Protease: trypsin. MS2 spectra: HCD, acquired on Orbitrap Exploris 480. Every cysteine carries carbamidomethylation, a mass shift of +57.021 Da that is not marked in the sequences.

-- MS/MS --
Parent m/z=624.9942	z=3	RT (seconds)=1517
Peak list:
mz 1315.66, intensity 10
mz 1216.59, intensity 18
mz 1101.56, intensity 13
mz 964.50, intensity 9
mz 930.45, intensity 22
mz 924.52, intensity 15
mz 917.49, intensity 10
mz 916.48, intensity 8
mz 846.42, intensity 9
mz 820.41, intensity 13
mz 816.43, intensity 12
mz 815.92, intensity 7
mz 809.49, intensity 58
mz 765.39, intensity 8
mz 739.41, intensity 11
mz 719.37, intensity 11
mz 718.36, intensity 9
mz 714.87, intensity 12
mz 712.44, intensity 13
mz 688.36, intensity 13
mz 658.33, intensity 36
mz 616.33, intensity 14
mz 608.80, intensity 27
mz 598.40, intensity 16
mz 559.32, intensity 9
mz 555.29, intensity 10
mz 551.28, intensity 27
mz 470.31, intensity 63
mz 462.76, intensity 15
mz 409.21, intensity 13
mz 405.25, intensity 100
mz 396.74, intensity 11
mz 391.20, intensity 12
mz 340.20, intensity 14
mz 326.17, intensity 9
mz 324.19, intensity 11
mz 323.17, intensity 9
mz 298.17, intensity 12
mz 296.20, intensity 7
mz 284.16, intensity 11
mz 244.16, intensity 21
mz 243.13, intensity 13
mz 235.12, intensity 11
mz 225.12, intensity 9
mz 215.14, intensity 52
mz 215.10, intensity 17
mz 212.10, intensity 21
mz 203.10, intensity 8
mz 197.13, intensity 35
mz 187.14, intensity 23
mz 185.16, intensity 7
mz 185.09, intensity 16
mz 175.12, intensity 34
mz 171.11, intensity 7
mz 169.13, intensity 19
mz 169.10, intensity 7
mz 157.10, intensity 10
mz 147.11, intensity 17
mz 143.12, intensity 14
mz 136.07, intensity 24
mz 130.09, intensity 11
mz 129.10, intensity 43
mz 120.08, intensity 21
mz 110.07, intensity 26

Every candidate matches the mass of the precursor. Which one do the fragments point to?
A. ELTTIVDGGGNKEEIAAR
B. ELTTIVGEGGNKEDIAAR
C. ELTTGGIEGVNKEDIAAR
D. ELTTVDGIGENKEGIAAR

The answer is A, ELTTIVDGGGNKEEIAAR.

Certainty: 0.99
Peak annotations: 175.12 is y1 | 559.32 is y5 | 688.36 is y6 | 1101.56 is y11 | 551.28 is y11++ | 1216.59 is y12 | 608.80 is y12++ | 1315.66 is y13 | 658.33 is y13++ | 714.87 is y14++ | 765.39 is y15++ | 815.92 is y16++ | 243.13 is b2 | 225.12 is b2-H2O | 326.17 is b3-H2O | 215.14 is a2